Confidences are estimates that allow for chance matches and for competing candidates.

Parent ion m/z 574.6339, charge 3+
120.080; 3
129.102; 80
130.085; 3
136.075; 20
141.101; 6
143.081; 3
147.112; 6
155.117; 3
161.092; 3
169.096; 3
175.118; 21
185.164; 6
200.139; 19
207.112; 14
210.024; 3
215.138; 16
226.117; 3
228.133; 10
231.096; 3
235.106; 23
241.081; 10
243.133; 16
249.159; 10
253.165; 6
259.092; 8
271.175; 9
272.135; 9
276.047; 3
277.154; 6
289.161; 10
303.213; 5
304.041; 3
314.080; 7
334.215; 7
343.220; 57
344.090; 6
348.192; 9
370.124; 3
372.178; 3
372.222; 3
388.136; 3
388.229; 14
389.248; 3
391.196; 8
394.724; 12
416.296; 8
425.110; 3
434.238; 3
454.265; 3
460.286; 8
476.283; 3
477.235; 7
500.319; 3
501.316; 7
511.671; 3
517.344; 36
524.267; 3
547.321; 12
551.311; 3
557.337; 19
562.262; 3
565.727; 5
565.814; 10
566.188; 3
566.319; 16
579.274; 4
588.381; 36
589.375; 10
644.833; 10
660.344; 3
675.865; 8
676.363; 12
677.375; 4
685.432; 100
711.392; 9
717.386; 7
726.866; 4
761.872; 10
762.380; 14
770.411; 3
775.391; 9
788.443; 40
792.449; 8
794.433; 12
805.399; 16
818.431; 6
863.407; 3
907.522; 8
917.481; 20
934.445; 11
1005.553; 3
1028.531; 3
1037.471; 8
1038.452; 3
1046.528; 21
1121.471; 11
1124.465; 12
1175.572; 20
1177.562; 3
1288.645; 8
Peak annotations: {"147.112": "y1 +K", "303.213": "y2 +R", "416.296": "y3 +L", "517.344": "y4 +T", "588.381": "y5 +A", "685.432": "y6 +P", "343.220": "y6^2", "788.443": "y7 +C", "394.724": "y7^2", "917.481": "y8 +E", "1046.528": "y9 +E", "1175.572": "y10 +E", "1288.645": "y11 +L", "644.833": "y11^2", "761.872": "y13^2 +AY", "200.139": "b2 +AK", "271.175": "b3 +A", "434.238": "b4 +Y", "547.321": "b5 +L", "676.363": "b6 +E", "805.399": "b7 +E", "934.445": "b8 +E", "129.102": "y1-H2O", "130.085": "y1-NH3", "500.319": "y4-NH3", "334.215": "y6-H2O^2", "253.165": "b3-H2O", "141.101": "int(PA-CO)", "169.096": "int(PA)", "207.112": "int(AY-CO)", "215.138": "int(TL)", "231.096": "int(EE-CO)", "235.106": "int(AY)", "241.081": "int(EE-H2O)", "243.133": "int(LE)", "249.159": "int(YL-CO)", "259.092": "int(EE)", "277.154": "int(YL)", "348.192": "int(AYL)", "370.124": "int(EEE-H2O)", "372.178": "int(LEE)", "388.136": "int(EEE)", "476.283": "int(KAYL)", "477.235": "int(AYLE)", "136.075": "imm. Y", "762.380": "y13^2+i"}
Rank 1: AKAYLEEECPATLRK (99%)
Modifications: none
Calculated mass: 1720.8818 Da
Error: -1.1 ppm
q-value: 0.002
Protein match: Zinc-alpha-2-glycoprotein (AZGP1, P25311)
Protein positions: 178-192
Precursor neutral mass: 1720.880 Da
Stretches of unproven order: A1-K2

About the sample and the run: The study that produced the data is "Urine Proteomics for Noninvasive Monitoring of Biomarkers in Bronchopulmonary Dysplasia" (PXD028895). Sample origin: Homo sapiens. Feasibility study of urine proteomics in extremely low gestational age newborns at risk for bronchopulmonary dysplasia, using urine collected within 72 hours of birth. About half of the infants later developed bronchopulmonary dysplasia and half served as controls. Sample details: material: urine; time: within 72 hours of birth; extract: MStern Blotting tryptic digest. The protease here was trypsin. The spectra come from Q Exactive, and fragmentation was by HCD.